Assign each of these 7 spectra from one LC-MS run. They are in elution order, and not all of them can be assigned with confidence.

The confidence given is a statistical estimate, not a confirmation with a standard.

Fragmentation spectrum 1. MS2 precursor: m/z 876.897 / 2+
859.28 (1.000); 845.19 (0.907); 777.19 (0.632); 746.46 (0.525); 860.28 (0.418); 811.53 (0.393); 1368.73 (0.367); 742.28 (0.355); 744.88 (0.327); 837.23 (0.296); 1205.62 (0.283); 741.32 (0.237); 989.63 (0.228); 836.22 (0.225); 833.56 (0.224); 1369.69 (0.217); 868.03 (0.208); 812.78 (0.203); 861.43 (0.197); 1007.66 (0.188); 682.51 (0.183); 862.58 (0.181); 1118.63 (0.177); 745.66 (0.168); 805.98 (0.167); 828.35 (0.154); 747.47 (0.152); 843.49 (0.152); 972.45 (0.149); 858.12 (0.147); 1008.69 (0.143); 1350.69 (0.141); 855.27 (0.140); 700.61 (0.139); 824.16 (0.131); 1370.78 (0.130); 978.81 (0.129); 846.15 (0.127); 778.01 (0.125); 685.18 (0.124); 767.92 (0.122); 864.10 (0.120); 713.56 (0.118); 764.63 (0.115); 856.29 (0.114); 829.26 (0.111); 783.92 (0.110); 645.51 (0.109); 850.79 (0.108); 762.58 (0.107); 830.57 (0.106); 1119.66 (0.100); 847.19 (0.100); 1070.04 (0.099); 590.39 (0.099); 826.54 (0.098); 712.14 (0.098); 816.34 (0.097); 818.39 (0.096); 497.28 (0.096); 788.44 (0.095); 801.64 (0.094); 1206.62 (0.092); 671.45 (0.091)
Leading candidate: TVAIYSEQDTGQ(+0.98)M(+15.99)HR (confidence 85%); else TVAIYSEQ(+0.98)DTGQM(+15.99)HR (confidence 5%)
Fragment ions (best match): 645.51 = y5 | 746.46 = y6 | 747.47 = y6 M+1 | 764.63 = b7 | 777.19 = y13++ | 826.54 = y14++ | 843.49 = y7-H2O | 868.03 = precursor-H2O++ | 989.63 = y8 or b9-H2O | 1007.66 = b9 | 1008.69 = b9 M+1 | 1118.63 = y9 | 1119.66 = y9 M+1 | 1205.62 = y10 | 1206.62 = y10 M+1 | 1350.69 = y11-H2O | 1368.73 = y11 | 1369.69 = y11 M+1

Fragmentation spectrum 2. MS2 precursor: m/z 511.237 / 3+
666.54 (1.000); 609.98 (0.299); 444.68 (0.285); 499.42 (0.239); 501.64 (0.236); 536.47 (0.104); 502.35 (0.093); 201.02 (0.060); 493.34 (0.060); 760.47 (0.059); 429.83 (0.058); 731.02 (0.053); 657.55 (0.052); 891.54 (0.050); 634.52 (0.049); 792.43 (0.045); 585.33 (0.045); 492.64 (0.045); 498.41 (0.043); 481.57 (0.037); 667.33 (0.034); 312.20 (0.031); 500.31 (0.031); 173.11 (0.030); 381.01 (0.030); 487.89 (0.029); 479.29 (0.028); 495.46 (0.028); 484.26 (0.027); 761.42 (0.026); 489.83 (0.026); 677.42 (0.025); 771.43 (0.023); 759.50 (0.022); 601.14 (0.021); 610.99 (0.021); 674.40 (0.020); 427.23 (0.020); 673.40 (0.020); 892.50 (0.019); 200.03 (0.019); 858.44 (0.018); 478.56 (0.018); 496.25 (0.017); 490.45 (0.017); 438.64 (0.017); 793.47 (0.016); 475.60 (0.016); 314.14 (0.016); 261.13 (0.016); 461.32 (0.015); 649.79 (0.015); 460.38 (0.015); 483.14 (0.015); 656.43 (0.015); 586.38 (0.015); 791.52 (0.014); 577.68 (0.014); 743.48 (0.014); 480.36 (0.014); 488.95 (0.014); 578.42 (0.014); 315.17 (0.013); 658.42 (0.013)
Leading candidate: AQ(+0.98)IM(+15.99)NVSWSADHR (confidence 95%)
Fragment ions: 173.11 = a2 | 201.02 = b2 | 312.20 = y2 | 427.23 = y3 | 429.83 = y7++ | 444.68 = y11+++ | 479.29 = y8++ | 498.41 = y4 | 536.47 = y9++ | 585.33 = y5 | 586.38 = y5 M+1 | 609.98 = y10++ | 666.54 = y11++ | 674.40 = b6 | 731.02 = y12++ | 771.43 = y6

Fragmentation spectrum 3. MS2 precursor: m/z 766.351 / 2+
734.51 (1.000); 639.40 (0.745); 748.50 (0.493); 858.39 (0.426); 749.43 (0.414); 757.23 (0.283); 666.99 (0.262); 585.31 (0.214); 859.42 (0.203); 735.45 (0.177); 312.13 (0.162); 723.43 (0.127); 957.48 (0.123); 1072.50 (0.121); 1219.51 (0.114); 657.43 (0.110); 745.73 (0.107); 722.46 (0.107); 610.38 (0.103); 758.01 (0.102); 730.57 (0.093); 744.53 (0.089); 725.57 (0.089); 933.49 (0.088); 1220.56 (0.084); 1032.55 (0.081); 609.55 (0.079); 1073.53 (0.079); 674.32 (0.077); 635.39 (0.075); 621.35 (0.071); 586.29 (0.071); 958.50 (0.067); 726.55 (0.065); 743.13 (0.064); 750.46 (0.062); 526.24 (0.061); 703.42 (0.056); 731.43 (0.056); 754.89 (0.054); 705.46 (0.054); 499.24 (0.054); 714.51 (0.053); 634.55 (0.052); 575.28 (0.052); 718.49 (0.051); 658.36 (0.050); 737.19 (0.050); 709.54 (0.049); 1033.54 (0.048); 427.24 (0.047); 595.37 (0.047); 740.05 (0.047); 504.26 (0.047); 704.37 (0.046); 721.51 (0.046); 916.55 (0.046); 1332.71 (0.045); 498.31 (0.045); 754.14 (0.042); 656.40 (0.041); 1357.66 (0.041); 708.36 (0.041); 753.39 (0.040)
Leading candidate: AQIM(+15.99)N(+0.98)VSWSADHR (confidence 99%)
Fragment ions: 312.13 = y2 | 427.24 = y3 | 498.31 = y4 | 575.28 = b5 | 585.31 = y5 | 586.29 = y5 M+1 | 610.38 = y10++ | 656.40 = b6-H2O | 666.99 = y11++ | 674.32 = b6 | 753.39 = y6-H2O | 757.23 = precursor-H2O++ | 858.39 = y7 | 859.42 = y7 M+1 | 957.48 = y8 | 958.50 = y8 M+1 | 1072.50 = y9 | 1073.53 = y9 M+1 | 1219.51 = y10 | 1220.56 = b11 | 1332.71 = y11 | 1357.66 = b12

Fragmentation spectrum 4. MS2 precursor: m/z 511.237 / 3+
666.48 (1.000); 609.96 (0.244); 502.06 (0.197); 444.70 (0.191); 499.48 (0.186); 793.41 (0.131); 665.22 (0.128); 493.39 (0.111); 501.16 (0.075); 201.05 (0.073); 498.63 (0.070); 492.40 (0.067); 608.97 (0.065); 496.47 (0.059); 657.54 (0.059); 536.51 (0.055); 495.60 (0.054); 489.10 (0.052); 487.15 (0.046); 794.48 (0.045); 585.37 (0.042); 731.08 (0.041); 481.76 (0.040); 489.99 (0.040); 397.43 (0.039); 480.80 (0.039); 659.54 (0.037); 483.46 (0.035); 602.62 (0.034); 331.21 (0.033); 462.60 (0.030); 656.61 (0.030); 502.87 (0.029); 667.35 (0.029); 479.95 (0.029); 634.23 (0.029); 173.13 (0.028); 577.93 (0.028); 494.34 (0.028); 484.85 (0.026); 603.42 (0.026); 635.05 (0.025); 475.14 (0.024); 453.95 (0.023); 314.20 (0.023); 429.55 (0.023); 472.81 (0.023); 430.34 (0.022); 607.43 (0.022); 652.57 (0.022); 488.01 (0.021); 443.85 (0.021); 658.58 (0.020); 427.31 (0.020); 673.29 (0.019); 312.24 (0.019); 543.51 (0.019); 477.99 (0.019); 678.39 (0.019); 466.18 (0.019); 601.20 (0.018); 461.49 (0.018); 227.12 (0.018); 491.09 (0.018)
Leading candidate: AQ(+0.98)IM(+15.99)NVSWSADHR (confidence 98%)
Fragment ions: 173.13 = a2 | 201.05 = b2 | 314.20 = b3 | 444.70 = y11+++ | 585.37 = y5 | 609.96 = y10++ | 666.48 = y11++

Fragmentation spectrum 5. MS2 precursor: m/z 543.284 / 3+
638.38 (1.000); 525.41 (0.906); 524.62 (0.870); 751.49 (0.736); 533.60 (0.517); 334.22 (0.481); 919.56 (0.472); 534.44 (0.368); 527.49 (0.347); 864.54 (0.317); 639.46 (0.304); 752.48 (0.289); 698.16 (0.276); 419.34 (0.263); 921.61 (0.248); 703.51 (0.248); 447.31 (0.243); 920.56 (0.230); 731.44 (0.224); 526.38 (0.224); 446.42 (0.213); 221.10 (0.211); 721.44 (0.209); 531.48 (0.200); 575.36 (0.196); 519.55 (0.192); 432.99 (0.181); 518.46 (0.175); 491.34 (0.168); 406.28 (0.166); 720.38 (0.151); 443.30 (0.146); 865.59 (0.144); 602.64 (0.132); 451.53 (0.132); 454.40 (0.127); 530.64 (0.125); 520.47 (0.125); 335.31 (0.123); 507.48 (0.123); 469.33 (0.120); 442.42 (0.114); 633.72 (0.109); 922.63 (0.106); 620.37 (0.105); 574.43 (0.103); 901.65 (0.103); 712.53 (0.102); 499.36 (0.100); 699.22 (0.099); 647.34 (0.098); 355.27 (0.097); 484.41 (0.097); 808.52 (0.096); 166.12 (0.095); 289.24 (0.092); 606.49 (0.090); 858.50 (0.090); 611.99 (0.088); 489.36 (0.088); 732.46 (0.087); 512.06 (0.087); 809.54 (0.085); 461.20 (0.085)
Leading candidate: GFQQISFVN(+0.98)SIATSK (confidence 75%); else GFQ(+0.98)QISFVNSIATSK (confidence 5%)
Fragment ions (best match): 406.28 = y4 | 443.30 = b4-H2O | 454.40 = b8++ | 461.20 = b4 | 484.41 = y9++ | 512.06 = b9++ | 527.49 = y10++ | 574.43 = b5 | 606.49 = y6 | 611.99 = b11++ | 638.38 = b12-H2O++ | 647.34 = b12++ | 698.16 = b13++ | 712.53 = y13++ | 721.44 = y7 | 808.52 = b7

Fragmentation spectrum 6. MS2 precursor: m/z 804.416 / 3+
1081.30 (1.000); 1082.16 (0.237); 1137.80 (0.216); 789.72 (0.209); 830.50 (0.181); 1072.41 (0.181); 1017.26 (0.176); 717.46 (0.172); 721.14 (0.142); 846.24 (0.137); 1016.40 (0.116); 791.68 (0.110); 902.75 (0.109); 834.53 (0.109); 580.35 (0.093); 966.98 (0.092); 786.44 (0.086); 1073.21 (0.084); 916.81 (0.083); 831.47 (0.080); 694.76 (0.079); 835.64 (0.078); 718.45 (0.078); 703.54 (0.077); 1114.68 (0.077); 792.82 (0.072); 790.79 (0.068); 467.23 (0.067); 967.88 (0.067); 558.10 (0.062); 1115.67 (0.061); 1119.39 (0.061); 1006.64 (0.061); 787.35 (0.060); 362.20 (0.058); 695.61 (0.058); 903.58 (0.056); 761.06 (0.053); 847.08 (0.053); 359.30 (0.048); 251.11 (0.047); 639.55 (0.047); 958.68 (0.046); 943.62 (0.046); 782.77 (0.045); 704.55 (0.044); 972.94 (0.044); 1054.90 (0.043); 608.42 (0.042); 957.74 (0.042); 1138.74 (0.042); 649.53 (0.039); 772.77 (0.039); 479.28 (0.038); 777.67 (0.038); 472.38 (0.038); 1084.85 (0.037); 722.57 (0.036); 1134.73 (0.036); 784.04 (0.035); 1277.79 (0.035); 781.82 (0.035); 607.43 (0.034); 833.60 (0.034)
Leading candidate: HIEVQ(+0.98)ILGDQYGNILHLYER (confidence 95%)
Fragment ions: 251.11 = b2 | 359.30 = y5++ | 362.20 = b3-H2O | 467.23 = y3 | 472.38 = y7++ | 479.28 = b4 | 580.35 = y4 | 608.42 = b5 | 649.53 = b11++ | 717.46 = y5 | 718.45 = y5 M+1 | 721.14 = y18+++ | 761.06 = y12++ | 789.72 = y13++ | 791.68 = b14++ | 830.50 = y6 | 831.47 = y6 M+1 | 834.53 = b7 | 846.24 = y14++ | 902.75 = y15++ | 916.81 = b16++ | 943.62 = y7 | 966.98 = y16++ | 1006.64 = b9 | 1016.40 = y17++ | 1081.30 = y18++ | 1114.68 = y9 | 1115.67 = y9 M+1 | 1134.73 = b10 | 1137.80 = y19++ | 1277.79 = y10

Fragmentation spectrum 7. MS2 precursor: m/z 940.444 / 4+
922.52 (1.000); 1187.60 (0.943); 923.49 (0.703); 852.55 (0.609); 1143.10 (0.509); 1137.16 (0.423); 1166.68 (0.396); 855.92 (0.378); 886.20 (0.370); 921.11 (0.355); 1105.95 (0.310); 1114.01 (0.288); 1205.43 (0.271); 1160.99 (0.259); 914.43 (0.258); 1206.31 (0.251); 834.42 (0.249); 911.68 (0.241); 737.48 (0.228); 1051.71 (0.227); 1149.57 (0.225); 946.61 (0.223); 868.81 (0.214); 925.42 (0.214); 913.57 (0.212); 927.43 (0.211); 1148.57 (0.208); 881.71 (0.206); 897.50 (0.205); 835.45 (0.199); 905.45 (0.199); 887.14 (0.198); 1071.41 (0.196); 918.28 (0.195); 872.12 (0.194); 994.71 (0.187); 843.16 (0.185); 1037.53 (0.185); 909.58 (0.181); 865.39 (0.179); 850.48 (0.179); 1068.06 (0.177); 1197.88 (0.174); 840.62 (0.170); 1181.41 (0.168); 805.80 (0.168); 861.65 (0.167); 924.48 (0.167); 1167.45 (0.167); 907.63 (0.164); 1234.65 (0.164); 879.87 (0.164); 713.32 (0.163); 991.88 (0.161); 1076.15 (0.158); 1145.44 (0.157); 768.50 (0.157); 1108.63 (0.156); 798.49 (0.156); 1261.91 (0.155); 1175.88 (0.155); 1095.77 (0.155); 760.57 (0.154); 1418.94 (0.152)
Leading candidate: AQPLEDLASFQELSQTPGHTEELAN(+0.98)GAADSFTSAPK (confidence 65%)
Fragment ions: 737.48 = y7 | 852.55 = y8 | 907.63 = b9-H2O | 925.42 = b9 | 994.71 = y10 | 1051.71 = y11 or y21++ | 1076.15 = b20++ | 1166.68 = y12 | 1187.60 = y34+++ | 1205.43 = b22++ | 1261.91 = b23++ | 1418.94 = b27++

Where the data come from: The sample originates from Homo sapiens. Experimental condition: strain: HEK293T; material: cells; treatment: bait: MALAT1-targeting guide RNA; method: CARPID proximity labelling, LC-MS/MS. Digestion protease: trypsin. Fragment tolerance: 0.5 m/z.